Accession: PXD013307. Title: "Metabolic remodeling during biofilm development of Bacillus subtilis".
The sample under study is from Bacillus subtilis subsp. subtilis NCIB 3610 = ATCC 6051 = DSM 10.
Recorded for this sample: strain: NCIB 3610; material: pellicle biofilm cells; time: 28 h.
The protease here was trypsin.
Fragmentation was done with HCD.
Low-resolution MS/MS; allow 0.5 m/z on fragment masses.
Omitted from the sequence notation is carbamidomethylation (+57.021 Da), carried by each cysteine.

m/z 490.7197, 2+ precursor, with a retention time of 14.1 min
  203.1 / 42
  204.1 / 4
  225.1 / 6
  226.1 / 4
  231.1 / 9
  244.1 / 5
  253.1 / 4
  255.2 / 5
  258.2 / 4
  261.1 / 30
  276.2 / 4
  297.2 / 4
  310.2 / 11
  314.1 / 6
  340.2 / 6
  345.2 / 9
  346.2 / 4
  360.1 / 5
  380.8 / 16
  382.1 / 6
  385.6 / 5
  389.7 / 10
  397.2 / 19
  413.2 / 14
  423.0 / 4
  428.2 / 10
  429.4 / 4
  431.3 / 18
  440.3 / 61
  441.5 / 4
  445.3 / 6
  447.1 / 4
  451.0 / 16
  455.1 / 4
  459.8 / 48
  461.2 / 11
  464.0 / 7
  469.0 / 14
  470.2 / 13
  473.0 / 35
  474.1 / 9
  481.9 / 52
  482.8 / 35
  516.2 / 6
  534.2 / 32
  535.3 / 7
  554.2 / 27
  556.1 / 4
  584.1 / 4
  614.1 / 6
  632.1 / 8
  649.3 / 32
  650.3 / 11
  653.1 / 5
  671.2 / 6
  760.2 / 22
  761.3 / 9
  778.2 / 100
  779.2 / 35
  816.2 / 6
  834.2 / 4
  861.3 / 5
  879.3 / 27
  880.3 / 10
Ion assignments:
310.2  y(2)
397.2  y(3)
534.2  y(4)
649.3  y(5)
778.2  y(6)
389.7  y(6)++
879.3  y(7)
440.3  y(7)++
203.1  b(2)
447.1  b(4)
671.2  b(6)
516.2  y(4)-H2O
380.8  y(6)-H2O++
861.3  y(7)-H2O
431.3  y(7)-H2O++
314.1  b(3)-H2O
816.2  b(7)-H2O
481.9  precursor-H2O++
535.3  y(4) 13C
650.3  y(5) 13C
779.2  y(6) 13C
880.3  y(7) 13C
Best hit: TTEDHSYK, probability 99%
Calculated monoisotopic mass: 979.4247 Da | Precursor mass error: +0.2 ppm | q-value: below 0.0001 | Organism: Bacillus subtilis | Precursor neutral mass: 979.425 Da